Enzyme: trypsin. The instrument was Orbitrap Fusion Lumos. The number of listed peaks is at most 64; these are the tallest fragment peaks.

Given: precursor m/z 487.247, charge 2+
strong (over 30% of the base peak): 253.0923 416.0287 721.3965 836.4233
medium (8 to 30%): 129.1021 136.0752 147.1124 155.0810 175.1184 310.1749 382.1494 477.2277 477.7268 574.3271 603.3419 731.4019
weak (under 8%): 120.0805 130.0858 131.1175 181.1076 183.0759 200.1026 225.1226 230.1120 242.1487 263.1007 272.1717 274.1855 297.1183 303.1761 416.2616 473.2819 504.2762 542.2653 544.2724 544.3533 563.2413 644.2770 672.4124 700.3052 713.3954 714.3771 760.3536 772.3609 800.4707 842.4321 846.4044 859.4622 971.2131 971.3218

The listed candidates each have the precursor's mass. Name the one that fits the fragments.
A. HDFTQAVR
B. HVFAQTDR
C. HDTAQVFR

Best fit: A
The matched b and y ions number 8 for A, 2 for B and 4 for C.

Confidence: high, 99%
Matched peaks:
120.0805 → Imm-F
175.1184 → y1
200.1026 → int. QA
230.1120 → int. TQ
253.0923 → b2
263.1007 → int. DF
274.1855 → y2
382.1494 → b3-18
473.2819 → y4
574.3271 → y5
700.3052 → b6
721.3965 → y6
836.4233 → y7